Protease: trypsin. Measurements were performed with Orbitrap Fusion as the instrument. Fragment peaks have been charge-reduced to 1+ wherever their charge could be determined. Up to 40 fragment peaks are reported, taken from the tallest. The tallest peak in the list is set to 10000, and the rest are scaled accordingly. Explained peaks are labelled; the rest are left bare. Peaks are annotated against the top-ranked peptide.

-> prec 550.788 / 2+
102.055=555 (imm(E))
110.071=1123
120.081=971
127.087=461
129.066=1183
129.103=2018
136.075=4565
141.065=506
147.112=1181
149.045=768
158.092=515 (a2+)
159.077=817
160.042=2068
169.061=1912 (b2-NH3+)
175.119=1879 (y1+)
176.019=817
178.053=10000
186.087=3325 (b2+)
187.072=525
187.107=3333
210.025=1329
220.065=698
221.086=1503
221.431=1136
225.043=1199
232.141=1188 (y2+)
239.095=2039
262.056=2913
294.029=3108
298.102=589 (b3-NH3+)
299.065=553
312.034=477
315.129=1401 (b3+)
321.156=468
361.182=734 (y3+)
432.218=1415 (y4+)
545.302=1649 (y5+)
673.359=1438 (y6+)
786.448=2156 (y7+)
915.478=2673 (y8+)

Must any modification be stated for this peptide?
No reportable modification.

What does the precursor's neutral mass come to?
The neutral mass is 1099.561 Da, from (m/z − 1.00728) × 2.

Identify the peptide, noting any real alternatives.
GQELQLAEGR
Assignment confidence: near certain

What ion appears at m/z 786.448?
The annotation at m/z 786.448 is y7+, which stands for the last 7 residues (LQLAEGR), charge 1+.

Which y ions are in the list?
y1, y2, y3, y4, y5, y6, y7 and y8.

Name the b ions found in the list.
b2 and b3.

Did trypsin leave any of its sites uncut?
It has none.